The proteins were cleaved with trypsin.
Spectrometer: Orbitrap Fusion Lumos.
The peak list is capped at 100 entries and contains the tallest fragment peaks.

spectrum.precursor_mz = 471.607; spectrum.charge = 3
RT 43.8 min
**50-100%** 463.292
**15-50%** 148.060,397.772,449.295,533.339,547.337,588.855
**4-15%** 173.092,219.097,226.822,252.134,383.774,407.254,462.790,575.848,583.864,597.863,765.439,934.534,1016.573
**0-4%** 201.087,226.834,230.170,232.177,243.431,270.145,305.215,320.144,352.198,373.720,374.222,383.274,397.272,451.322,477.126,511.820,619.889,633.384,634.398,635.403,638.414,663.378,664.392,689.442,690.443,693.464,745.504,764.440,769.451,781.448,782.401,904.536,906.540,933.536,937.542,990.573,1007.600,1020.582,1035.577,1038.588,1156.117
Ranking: {"[+304.2071]-GK[+304.2071]MPATAE": 0.99}
Modifications: a TMTpro tag on the N-terminus and a TMTpro tag on K2; Theoretical neutral mass: 1411.7990 Da; Intensity explained: 59%; Cleavages seen: 6 of 7; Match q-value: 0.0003
Matched peaks:
- y1, 148.06
- AT internal, 173.09
- y2-H2O, 201.09
- y2, 219.10
- PAT-H2O internal, 252.13
- PAT internal, 270.15
- intact tag, 305.22
- y3, 320.14
- b2²⁺, 397.77
- b3²⁺, 463.29
- b4²⁺, 511.82
- b5²⁺, 547.34
- b6-H2O²⁺, 588.86
- b6²⁺, 597.86
- b7²⁺, 633.38